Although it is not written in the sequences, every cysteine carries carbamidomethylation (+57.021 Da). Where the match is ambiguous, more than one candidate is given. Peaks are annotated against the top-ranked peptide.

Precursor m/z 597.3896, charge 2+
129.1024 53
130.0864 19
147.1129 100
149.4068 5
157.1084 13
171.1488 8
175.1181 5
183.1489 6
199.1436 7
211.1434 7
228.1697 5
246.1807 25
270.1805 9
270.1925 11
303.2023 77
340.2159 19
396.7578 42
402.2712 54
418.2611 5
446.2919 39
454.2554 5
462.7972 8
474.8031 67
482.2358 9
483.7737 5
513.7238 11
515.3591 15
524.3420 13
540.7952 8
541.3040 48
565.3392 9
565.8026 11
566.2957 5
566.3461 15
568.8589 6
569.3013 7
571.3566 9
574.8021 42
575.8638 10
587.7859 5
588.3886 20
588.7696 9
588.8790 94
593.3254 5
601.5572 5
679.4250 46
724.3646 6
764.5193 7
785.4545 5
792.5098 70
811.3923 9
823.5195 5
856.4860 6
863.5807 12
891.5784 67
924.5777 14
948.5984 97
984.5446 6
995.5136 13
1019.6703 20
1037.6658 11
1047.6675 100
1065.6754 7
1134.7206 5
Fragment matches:
1047.6675,b10
147.1129,y1
948.5984,b9
588.8790,prec-17(2+)
303.2023,y3
792.5098,b7
474.8031,b9(2+)
891.5784,b8
402.2712,y4
129.1024,y1-18
679.4250,b6
396.7578,b7(2+)
446.2919,b8(2+)
246.1807,y2
588.3886,prec-18(2+)
1019.6703,a10
340.2159,b6(2+)
130.0864,y1-17
515.3591,y5
566.3461,b5
524.3420,b10(2+)
863.5807,a8
1037.6658,y10
270.1925,b2
270.1805,internal-IVG
462.7972,y9(2+)
764.5193,a7
211.1434,internal-LP
183.1489,internal-LP-28
228.1697,y2-18
Match: RLPQALIVGVK [almost certain, 99%]
Elemental formula: C55H100N16O13; Monoisotopic mass: 1192.7656 Da; Mass error: -0.8 ppm; Intensity explained: 77%; Bonds covered: 8 of 10; Measured neutral mass: 1192.765 Da; Order not shown by the fragments: P3-A5

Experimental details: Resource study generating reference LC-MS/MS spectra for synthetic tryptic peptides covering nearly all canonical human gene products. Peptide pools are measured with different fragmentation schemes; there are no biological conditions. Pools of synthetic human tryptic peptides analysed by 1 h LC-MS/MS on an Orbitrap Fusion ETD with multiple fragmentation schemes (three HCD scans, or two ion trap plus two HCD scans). The sample: run type: standard. Which fragmentation method? HCD. These are synthetic peptides, not a digest.